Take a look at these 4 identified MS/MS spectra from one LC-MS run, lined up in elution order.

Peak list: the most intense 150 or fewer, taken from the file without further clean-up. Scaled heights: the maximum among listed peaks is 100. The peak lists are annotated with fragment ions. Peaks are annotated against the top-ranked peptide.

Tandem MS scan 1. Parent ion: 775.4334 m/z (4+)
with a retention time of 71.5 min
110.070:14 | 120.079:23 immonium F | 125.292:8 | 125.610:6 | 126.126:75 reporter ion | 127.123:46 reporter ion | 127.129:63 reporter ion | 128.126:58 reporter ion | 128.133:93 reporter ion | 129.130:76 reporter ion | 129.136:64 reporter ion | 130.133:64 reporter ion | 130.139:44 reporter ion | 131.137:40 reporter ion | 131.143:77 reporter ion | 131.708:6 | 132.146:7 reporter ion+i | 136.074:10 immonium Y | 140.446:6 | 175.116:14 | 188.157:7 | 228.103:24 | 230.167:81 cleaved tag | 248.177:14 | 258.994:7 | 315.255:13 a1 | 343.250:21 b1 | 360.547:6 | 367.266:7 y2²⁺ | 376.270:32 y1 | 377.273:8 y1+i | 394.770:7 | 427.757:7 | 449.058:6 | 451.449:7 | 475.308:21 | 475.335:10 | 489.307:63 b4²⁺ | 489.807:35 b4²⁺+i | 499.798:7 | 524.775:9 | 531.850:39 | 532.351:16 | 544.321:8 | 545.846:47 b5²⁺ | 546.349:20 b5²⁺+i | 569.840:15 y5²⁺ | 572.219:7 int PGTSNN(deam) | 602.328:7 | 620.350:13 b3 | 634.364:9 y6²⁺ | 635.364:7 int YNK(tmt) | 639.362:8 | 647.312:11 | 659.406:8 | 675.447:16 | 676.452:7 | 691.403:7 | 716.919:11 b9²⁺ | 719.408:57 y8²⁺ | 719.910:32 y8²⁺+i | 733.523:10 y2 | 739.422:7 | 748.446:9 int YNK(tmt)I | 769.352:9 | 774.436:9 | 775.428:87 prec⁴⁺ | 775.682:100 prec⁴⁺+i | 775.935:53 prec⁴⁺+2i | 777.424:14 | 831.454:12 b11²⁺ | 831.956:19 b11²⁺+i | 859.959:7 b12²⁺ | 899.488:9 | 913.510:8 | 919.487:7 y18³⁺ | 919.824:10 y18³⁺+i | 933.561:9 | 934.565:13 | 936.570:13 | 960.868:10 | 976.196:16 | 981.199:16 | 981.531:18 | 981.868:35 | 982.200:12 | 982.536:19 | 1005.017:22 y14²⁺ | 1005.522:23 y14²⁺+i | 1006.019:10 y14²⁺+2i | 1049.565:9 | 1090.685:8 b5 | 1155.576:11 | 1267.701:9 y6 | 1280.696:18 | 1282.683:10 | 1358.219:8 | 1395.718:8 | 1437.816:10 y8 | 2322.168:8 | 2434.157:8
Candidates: {"(tmt)-IYNK(tmt)IPGTSNN(deam)GLEEEFK(tmt)K(tmt)": 0.85}
Modifications: a TMT 6/10/11-plex tag on the N-terminus, a TMT 6/10/11-plex tag on K4, deamidation on N11, a TMT 6/10/11-plex tag on K18 and a TMT 6/10/11-plex tag on K19

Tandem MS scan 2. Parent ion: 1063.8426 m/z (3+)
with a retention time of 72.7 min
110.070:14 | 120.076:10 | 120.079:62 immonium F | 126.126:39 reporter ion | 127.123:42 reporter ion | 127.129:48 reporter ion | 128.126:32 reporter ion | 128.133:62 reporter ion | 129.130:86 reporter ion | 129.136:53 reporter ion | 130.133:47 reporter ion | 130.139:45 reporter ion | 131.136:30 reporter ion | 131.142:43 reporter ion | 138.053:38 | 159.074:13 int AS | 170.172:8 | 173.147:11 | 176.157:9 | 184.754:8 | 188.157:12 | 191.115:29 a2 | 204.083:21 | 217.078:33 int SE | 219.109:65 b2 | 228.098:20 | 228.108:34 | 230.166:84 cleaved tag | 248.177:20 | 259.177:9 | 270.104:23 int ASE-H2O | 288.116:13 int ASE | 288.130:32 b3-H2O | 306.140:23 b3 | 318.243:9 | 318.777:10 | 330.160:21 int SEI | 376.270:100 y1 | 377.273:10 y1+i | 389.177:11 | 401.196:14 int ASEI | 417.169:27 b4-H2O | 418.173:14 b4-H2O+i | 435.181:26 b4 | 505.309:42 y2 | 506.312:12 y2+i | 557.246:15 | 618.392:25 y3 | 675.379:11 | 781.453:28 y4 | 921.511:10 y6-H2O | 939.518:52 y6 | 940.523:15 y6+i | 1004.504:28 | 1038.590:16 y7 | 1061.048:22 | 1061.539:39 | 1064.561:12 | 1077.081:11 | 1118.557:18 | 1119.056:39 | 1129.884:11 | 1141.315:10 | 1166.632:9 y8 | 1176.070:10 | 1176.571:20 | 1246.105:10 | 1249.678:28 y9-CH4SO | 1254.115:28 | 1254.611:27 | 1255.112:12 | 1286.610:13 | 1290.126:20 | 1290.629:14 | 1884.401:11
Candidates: {"FASEIAGVDDLGTTGRGNDM(ox)QVGTYIEK(tmt)": 0.90}
Modifications: oxidation on M20 and a TMT 6/10/11-plex tag on K28

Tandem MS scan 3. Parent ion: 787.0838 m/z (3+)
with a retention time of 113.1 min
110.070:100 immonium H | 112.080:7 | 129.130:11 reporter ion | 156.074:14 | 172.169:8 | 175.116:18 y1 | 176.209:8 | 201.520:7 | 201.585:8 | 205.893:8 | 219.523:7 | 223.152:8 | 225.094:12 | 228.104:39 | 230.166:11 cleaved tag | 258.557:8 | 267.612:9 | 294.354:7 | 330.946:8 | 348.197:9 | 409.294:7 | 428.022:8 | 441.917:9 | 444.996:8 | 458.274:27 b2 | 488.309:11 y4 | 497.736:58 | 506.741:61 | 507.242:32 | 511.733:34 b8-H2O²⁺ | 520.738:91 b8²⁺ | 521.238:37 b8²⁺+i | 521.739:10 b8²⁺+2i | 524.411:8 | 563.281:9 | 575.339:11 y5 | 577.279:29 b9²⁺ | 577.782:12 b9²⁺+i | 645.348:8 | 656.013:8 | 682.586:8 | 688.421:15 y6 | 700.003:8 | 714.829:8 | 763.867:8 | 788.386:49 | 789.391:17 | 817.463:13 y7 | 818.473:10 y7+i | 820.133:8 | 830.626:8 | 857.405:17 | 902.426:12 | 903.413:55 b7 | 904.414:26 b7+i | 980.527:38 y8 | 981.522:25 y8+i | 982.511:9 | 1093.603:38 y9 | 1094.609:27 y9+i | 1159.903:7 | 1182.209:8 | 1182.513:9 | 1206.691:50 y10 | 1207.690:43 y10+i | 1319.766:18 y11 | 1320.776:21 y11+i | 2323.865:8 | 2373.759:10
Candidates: {"(tmt)-LDTGGDN(deam)HLLLYELSSIIR": 0.85}
Modifications: a TMT 6/10/11-plex tag on the N-terminus and deamidation on N7

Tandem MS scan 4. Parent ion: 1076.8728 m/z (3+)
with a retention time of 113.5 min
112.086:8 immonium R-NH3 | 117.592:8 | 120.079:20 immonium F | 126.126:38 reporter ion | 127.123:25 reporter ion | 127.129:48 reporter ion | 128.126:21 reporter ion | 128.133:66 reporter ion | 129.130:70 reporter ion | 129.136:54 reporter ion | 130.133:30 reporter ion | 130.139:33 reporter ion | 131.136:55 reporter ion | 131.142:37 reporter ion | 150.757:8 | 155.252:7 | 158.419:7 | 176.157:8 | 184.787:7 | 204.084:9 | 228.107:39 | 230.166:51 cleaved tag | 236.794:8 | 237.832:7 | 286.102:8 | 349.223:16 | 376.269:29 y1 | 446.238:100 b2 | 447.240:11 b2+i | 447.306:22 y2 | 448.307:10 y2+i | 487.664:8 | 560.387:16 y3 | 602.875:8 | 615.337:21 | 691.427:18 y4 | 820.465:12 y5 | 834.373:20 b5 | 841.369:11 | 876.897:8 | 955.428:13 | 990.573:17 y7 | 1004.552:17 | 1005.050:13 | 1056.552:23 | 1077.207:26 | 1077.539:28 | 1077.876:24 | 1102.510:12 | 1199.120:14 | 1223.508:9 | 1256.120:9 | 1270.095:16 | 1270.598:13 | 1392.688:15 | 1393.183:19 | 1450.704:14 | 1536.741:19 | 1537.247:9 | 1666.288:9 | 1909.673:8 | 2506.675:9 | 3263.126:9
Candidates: {"(tmt)-TN(deam)C(cam)LDC(cam)LDRTNSVQAFLGLEMLAK(tmt)": 0.90}
Modifications: a TMT 6/10/11-plex tag on the N-terminus, deamidation on N2, carbamidomethylation on C3, carbamidomethylation on C6 and a TMT 6/10/11-plex tag on K24

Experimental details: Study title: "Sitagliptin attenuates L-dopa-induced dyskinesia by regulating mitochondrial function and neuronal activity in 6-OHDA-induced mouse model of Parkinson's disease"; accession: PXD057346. Sample from Mus musculus. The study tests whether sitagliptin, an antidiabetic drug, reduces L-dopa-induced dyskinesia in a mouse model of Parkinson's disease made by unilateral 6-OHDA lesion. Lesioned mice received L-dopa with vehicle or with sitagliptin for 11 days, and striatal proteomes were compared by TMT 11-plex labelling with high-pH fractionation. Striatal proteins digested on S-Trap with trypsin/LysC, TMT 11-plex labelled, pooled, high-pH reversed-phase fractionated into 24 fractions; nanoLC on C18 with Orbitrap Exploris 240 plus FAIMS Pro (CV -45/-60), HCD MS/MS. Sample details: run type: fraction series; material: striatum; mixed conditions: vehicle + L-dopa and sitagliptin + L-dopa; fraction: fraction 11. Proteins were proteolysed with trypsin. Mass spectrometer Orbitrap Exploris 240, fragmentation HCD.